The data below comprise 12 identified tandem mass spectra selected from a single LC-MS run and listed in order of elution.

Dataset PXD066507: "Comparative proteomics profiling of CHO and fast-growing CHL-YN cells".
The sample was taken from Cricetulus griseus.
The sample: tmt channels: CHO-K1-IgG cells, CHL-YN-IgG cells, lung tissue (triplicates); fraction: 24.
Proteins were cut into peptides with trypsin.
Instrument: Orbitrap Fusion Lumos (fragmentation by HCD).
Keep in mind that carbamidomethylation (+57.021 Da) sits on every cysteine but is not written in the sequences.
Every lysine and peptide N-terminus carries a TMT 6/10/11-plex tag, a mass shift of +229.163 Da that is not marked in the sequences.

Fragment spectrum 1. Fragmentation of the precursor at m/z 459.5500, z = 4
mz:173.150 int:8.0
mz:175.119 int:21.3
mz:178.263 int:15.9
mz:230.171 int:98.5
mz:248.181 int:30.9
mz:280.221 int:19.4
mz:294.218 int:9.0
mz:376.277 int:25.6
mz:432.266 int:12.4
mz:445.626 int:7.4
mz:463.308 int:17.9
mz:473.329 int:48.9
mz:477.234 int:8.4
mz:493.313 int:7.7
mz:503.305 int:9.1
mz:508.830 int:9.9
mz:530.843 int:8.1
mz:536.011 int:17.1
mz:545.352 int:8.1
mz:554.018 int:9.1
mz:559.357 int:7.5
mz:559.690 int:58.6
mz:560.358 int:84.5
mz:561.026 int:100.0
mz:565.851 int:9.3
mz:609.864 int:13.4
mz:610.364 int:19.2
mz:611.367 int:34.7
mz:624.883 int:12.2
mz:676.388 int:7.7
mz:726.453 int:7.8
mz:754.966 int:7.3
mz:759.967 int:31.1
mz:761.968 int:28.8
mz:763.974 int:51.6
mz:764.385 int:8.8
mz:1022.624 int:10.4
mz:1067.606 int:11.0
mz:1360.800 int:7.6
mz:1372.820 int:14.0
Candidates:
1. KSTTEKPK [very likely, 90%]
Elemental formula: C71[13C]16H151N15[15N]4O22
Peak labels:
230.171  whole tag
294.218  b1++
376.277  y1
473.329  y2
503.305  b5++
530.843  y5++
624.883  y7++

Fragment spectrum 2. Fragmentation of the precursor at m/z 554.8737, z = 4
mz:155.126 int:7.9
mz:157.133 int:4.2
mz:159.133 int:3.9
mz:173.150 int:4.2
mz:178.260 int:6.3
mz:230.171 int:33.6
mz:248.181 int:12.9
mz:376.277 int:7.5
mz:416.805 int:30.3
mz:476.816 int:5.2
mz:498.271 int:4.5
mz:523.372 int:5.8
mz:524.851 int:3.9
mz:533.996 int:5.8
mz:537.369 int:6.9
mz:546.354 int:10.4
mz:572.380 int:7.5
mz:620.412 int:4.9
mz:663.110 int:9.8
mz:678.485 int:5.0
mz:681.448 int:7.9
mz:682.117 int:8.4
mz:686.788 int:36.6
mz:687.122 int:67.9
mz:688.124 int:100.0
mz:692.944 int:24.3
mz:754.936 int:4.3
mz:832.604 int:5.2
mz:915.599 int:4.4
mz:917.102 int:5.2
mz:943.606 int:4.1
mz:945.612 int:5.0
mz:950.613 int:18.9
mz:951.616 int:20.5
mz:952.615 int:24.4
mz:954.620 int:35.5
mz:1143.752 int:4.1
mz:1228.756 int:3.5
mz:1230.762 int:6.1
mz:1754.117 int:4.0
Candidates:
1. EKKPVDVKK [very likely, 90%]
Elemental formula: C88[13C]20H187N18[15N]5O24
Peak labels:
230.171  whole tag
376.277  y1
416.805  y3++
537.369  b3++
572.380  y6++
692.944  b6++
832.604  y3
1143.752  y6

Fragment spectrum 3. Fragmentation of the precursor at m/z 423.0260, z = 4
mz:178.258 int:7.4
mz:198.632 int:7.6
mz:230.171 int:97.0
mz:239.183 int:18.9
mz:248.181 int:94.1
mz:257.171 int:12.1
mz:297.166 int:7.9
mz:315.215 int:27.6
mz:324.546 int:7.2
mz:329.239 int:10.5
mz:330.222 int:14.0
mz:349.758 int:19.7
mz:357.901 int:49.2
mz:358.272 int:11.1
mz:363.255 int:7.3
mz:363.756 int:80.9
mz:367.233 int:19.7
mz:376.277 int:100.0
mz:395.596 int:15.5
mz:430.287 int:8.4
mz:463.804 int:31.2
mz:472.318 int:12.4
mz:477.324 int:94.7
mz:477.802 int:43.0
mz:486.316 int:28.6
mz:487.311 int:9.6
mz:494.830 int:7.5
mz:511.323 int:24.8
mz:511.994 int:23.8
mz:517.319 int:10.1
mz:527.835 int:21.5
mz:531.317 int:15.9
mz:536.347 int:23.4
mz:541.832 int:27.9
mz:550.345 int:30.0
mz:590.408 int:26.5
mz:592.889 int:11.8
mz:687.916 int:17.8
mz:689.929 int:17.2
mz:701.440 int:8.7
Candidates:
1. RKPMQITK [near certain, 99%]
Elemental formula: C67[13C]12H140N17[15N]3O17S; Taxon: Cricetulus griseus
Peak labels:
230.171  whole tag
324.546  b4+++
363.756  b2-NH3++
367.233  b5+++
376.277  y1
477.324  y2
477.802  b4-NH3++
486.316  b4++
541.832  b5-NH3++
550.345  b5++
590.408  y3
701.440  y4-NH3

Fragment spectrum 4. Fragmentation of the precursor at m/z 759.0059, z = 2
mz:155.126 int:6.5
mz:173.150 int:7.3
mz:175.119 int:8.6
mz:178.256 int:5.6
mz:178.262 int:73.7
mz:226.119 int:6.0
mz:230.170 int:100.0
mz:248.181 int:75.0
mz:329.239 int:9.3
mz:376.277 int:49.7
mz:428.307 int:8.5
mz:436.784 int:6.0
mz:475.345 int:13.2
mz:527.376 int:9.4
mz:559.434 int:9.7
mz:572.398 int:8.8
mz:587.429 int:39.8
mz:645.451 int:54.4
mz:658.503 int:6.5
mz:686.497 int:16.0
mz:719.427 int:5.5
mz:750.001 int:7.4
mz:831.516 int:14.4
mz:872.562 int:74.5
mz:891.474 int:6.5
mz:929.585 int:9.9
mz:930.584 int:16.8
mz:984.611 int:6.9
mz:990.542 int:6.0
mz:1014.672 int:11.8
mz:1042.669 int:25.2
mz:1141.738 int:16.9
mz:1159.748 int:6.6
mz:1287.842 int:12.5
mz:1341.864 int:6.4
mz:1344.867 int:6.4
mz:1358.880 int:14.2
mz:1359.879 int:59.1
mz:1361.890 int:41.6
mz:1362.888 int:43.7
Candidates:
1. KVADGLVK [near certain, 99%]
Elemental formula: C61[13C]12H128N13[15N]3O17; Taxon: Cricetulus griseus
Peak labels:
230.170  whole tag
376.277  y1
436.784  b4++
475.345  y2
559.434  a1
587.429  b1
645.451  y4
658.503  a2
686.497  b2
750.001  precursor-H2O++
831.516  y6
872.562  b4
929.585  b5
930.584  y7
1014.672  a6
1042.669  b6
1141.738  b7

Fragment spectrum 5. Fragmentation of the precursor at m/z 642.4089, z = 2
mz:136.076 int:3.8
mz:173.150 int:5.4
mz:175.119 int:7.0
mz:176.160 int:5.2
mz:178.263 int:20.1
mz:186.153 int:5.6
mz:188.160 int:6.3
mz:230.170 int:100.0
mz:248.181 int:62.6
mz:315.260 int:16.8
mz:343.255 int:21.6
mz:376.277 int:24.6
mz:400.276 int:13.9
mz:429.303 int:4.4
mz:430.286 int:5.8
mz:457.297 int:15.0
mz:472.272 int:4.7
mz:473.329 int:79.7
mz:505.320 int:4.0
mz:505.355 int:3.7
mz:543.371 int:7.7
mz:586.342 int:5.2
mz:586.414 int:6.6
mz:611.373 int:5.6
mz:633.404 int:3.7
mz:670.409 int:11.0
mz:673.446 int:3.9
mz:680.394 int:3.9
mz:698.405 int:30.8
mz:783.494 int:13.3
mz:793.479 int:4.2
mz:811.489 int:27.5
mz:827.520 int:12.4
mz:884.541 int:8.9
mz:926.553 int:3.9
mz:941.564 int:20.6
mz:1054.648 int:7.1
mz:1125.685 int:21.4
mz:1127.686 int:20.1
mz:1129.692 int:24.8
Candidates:
1. LGGPGSLPK [near certain, 99%]
Elemental formula: C53[13C]8H104N12[15N]2O15; Taxon: Cricetulus griseus
Peak labels:
230.170  whole tag
315.260  a1
343.255  b1
376.277  y1
400.276  b2
429.303  a3
457.297  b3
473.329  y2
586.414  y3
611.373  b5
633.404  precursor-H2O++
670.409  a6
673.446  y4
680.394  b6-H2O
698.405  b6
783.494  a7
793.479  b7-H2O
811.489  b7
827.520  y6
884.541  y7
941.564  y8

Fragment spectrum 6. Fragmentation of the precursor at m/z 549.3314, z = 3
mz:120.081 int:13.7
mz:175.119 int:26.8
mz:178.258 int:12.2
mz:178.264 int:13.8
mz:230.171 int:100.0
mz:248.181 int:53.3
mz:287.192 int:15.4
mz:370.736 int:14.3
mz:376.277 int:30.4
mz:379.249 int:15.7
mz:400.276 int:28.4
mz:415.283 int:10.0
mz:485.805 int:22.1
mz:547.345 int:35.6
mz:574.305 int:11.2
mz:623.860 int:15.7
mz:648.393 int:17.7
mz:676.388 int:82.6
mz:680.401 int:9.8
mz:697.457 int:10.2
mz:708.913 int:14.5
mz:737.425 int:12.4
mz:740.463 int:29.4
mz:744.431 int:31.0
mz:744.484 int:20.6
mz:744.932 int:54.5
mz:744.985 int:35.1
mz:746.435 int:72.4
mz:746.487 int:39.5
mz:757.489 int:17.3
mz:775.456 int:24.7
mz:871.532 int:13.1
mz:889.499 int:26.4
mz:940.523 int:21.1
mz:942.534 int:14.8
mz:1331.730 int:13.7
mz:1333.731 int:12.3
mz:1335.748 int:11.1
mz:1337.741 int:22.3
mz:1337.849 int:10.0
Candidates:
1. GLFEVNPQKR [near certain, 99%]
Elemental formula: C69[13C]8H126N18[15N]2O19; Taxon: Cricetulus griseus
Peak labels:
120.081  imm F
175.119  y1
230.171  whole tag
287.192  b1
370.736  y4-NH3++
379.249  y4++
400.276  b2
485.805  y6++
547.345  b3
623.860  y8++
648.393  a4
676.388  b4
680.401  y9++
740.463  y4-NH3
757.489  y4
775.456  b5
871.532  y5
889.499  b6

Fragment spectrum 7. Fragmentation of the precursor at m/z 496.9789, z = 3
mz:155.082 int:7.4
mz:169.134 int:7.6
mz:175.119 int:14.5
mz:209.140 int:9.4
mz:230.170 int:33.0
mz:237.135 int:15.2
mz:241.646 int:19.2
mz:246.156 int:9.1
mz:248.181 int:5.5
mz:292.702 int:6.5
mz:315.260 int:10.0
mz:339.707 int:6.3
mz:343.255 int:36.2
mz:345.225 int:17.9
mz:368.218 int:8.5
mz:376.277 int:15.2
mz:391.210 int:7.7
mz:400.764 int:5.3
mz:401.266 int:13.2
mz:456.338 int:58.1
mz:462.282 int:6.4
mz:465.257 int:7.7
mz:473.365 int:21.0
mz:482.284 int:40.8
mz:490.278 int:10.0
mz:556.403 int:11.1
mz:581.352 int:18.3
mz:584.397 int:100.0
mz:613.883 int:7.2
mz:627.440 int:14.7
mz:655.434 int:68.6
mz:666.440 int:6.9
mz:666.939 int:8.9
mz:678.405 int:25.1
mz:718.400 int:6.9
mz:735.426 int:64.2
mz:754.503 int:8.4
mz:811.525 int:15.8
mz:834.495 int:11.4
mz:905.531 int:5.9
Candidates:
1. LLQAVGPVHVAR [near certain, 99%]
Elemental formula: C65[13C]4H118N19[15N]O16
Peak labels:
155.082  internal GP
175.119  y1
209.140  internal VH-CO
230.170  whole tag
237.135  internal VH
241.646  y4++
246.156  y2
315.260  a1
339.707  y6++
343.255  b1
345.225  y3
368.218  y7++
391.210  internal GPVH
456.338  b2
465.257  y4-NH3
482.284  y4
556.403  a3
581.352  y5
584.397  b3
613.883  b10-NH3++
627.440  a4
655.434  b4
678.405  y6
718.400  y7-NH3
735.426  y7
754.503  b5
811.525  b6
834.495  y8
905.531  y9

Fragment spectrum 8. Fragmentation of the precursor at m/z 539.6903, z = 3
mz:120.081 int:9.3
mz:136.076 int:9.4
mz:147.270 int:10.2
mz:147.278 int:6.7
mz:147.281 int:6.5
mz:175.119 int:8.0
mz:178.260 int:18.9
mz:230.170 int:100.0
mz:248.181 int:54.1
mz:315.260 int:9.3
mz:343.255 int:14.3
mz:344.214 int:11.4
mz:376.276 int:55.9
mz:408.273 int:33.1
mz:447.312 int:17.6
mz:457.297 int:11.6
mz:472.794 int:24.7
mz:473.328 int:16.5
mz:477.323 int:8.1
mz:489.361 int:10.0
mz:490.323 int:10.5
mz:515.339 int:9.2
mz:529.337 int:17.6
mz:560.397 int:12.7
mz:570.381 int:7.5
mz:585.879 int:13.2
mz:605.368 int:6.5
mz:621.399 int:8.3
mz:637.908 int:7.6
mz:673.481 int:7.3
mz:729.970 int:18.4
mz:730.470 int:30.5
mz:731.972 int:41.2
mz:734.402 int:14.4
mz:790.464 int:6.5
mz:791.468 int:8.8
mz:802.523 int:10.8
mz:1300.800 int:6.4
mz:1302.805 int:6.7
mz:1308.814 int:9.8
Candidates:
1. LKDELIAK [near certain, 99%]
Elemental formula: C66[13C]12H136N13[15N]3O19
Peak labels:
230.170  whole tag
315.260  a1
343.255  b1
376.276  y1
408.273  b3++
447.312  y2
472.794  b4++
529.337  b5++
560.397  y3
585.879  b6++
621.399  b7++
637.908  y7++
673.481  y4
802.523  y5

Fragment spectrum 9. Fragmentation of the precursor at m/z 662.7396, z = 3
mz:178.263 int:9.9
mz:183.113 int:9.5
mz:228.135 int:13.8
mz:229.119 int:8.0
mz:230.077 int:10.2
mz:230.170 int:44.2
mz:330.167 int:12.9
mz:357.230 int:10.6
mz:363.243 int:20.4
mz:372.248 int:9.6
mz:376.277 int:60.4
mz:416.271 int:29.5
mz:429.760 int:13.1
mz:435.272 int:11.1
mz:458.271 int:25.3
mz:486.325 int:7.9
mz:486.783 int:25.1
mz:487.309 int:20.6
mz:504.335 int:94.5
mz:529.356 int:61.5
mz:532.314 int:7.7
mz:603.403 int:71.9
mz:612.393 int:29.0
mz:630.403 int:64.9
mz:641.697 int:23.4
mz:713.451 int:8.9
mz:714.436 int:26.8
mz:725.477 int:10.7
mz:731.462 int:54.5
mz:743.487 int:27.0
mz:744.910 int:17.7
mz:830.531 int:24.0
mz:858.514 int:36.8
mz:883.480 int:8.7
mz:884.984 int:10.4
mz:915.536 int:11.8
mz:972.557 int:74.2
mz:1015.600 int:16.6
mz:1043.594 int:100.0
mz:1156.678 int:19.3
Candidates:
1. SVITLDGGALVQVQK [near certain, 99%]
Elemental formula: C83[13C]8H158N20[15N]2O26; Taxon: Cricetulus griseus
Peak labels:
228.135  internal VQ
229.119  internal LD
230.077  internal DGG
230.170  whole tag
330.167  internal TLD
376.277  y1
416.271  b2
486.325  y2-H2O
487.309  y2-NH3
504.335  y2
529.356  b3
603.403  y3
612.393  b4-H2O
630.403  b4
713.451  y4-H2O
714.436  y4-NH3
725.477  b5-H2O
731.462  y4
743.487  b5
830.531  y5
858.514  b6
915.536  b7
972.557  b8
1015.600  a9
1043.594  b9
1156.678  b10

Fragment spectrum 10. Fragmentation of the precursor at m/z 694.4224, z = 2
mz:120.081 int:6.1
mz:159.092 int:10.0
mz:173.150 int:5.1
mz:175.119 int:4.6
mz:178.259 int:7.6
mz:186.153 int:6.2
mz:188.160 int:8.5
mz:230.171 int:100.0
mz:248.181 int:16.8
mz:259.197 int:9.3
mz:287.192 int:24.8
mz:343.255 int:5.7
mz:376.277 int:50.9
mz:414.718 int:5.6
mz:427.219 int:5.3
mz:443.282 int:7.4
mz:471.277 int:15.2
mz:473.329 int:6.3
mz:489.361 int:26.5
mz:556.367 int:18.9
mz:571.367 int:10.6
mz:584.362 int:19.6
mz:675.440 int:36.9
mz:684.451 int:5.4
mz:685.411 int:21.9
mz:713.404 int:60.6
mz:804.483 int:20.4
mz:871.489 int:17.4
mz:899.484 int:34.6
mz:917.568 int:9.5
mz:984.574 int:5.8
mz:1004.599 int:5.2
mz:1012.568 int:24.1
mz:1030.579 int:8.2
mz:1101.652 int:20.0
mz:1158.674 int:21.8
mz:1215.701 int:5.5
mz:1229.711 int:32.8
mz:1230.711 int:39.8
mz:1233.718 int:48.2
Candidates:
1. GPSLEWLK [near certain, 99%]
Elemental formula: C60[13C]8H108N12[15N]2O16
Peak labels:
159.092  imm W
230.171  whole tag
259.197  a1
287.192  b1
376.277  y1
427.219  internal PSLE
443.282  a3
471.277  b3
489.361  y2
556.367  a4
584.362  b4
675.440  y3
685.411  precursor-H2O++
713.404  b5
804.483  y4
871.489  a6
899.484  b6
917.568  y5
984.574  a7
1004.599  y6
1012.568  b7
1101.652  y7

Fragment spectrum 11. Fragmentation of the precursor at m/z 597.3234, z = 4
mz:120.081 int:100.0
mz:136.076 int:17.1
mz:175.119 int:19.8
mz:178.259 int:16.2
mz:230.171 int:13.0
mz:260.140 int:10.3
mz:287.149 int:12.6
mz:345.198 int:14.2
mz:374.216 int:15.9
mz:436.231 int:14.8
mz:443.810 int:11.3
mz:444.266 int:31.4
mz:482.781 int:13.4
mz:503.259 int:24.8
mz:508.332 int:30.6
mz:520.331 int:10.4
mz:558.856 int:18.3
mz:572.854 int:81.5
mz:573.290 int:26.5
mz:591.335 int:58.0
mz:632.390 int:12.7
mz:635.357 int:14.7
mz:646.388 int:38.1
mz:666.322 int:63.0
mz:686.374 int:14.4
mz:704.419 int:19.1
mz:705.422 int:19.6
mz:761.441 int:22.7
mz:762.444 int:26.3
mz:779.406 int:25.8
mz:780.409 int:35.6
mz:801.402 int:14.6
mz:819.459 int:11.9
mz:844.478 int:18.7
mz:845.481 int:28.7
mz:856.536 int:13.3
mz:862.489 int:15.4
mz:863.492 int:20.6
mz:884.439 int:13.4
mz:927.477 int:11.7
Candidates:
1. KLSVEEFFM[+15.9949]DLHNFR [near certain, 99%]
Elemental formula: C104[13C]8H170N24[15N]2O29S
Peak labels:
120.081  imm F
175.119  y1
230.171  whole tag
287.149  y4++
436.231  y3
443.810  b4++
508.332  b5++
572.854  b6++
573.290  y4
646.388  b7++
686.374  y5
801.402  y6
884.439  y7-CH4SO
Probable second peptide in the scan: DVFLGTFLYEQAR, charge 3, m/z 596.66; its peaks: y3 374.216, b2 444.266, y4 503.259, b3 591.335, y5 666.322, b4 704.419, b5 761.441, y6 779.406, b6 862.489

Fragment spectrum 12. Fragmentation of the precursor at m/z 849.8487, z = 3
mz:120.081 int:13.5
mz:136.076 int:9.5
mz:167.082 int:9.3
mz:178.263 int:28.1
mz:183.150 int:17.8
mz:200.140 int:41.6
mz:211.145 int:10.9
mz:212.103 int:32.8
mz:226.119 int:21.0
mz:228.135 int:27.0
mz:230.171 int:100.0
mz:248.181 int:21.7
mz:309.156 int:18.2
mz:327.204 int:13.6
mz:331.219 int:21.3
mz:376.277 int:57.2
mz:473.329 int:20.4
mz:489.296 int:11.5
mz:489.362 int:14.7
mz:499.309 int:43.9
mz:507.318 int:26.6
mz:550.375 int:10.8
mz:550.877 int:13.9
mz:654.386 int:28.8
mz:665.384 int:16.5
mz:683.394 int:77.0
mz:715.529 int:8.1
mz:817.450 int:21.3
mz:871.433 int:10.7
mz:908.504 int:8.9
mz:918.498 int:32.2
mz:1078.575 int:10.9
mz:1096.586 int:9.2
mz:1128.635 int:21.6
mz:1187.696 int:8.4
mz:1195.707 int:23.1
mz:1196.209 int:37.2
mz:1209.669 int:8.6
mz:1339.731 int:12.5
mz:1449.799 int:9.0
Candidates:
1. KNFEWVADRVELLLK [very likely, 90%]
Elemental formula: C111[13C]12H198N25[15N]3O29
Peak labels:
120.081  imm F
230.171  whole tag
376.277  y1
489.296  b4++
489.362  y2
550.375  y7++
550.877  y7++ isotope
715.529  y4
908.504  b11-NH3++